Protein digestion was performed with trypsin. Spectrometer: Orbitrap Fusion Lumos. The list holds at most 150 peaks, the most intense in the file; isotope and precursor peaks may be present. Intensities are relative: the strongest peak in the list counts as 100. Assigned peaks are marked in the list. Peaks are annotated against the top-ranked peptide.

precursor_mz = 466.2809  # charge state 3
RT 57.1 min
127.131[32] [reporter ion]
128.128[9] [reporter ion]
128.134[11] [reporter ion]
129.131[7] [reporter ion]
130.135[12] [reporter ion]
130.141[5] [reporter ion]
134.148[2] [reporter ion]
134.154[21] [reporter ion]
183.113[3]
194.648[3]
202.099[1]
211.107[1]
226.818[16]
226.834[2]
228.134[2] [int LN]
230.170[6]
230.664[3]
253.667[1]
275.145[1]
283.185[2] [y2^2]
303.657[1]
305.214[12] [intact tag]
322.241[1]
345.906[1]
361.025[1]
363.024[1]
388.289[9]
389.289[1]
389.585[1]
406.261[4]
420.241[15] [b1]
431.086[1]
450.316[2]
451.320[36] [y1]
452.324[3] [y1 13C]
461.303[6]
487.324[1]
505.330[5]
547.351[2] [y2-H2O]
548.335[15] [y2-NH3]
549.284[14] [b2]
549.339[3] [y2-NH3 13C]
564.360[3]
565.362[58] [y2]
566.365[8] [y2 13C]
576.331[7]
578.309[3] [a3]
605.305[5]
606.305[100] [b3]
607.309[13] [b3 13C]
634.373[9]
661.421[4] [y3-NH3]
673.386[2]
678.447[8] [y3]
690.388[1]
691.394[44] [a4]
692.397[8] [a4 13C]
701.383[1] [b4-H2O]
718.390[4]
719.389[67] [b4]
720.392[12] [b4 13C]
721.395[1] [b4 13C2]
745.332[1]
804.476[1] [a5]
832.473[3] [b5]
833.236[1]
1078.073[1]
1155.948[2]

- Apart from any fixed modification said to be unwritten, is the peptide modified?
  Yes, list a TMTpro tag on the N-terminus and a TMTpro tag on K7.

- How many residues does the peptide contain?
  The peptide has 7 residues.

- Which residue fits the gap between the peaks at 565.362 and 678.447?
  gap=113.085; residue=leucine or isoleucine (L/I); residue mass=113.084

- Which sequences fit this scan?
  [TMTpro]-DEGLLNK[TMTpro] (99%)